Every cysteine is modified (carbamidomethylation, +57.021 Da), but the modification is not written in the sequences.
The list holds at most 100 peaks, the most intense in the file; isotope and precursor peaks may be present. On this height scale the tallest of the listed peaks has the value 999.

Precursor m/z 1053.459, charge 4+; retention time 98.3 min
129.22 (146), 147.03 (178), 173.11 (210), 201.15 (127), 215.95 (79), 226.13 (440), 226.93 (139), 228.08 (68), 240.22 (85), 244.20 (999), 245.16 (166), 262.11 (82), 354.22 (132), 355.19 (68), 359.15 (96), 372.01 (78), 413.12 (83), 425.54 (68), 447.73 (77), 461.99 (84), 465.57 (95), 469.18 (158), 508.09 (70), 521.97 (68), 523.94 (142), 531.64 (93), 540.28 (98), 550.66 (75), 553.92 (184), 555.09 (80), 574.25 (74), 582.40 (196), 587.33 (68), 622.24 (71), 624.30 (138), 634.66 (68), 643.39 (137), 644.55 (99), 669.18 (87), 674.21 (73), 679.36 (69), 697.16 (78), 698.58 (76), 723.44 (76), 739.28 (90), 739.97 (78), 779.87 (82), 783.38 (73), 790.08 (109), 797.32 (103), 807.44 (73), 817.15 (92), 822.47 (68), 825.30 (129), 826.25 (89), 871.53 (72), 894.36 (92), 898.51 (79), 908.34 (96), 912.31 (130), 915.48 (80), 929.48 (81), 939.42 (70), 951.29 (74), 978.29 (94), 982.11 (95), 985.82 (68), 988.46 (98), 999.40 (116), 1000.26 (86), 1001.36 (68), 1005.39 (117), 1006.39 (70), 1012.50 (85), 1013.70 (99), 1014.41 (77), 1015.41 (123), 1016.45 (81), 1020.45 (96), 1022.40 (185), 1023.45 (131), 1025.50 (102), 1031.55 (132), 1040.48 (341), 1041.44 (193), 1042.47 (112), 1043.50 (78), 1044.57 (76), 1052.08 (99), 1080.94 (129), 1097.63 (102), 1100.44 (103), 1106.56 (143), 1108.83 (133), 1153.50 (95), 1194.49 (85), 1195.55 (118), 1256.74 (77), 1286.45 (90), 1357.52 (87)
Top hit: NEQSTHQSQPQQDAQDDLVLEDDEHEYDVDDIDDPK
Match confidence: 90%
PTMs: none
Intensity explained: 34%
From protein: Enhancer of mRNA-decapping protein 3 (EDC3, P39998)
Protein's organism: Saccharomyces cerevisiae
Precursor neutral mass: 4209.807 Da
Stretches of unproven order: N1-Q3, S4-Q7, P10-L18, V19-E26, D28-D31, I32-D33
Annotated peaks: 244.20 y2, 226.13 y2-H2O or b2-H2O, 1040.48 b9, 1041.44 b9 isotope, 147.03 y1, 129.22 y1-H2O, 354.22 b3-H2O, 1031.55 y9, 912.31 b8, 1080.94 y18++, 825.30 b7, 797.32 y20+++ or a7, 359.15 y3, 894.36 b8-H2O, 1194.49 y10, 1012.50 a9, 413.12 b7++, 898.51 y8-H2O, 372.01 b3, 1014.41 y9-NH3, 807.44 b7-H2O, 679.36 b6-H2O, 587.33 y5

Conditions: Organism(s): Saccharomyces cerevisiae. Proteins reduced/alkylated (TCEP, iodoacetamide), digested with LysC then trypsin, C18 desalted, phosphopeptides enriched with Ti(IV)-IMAC (flow-through kept for total protein); label-free LC-MS/MS on Orbitrap Fusion Lumos. Protein digestion was performed with trypsin. Which instrument? Orbitrap Fusion Lumos. Low-resolution MS/MS; allow 0.5 m/z on fragment masses.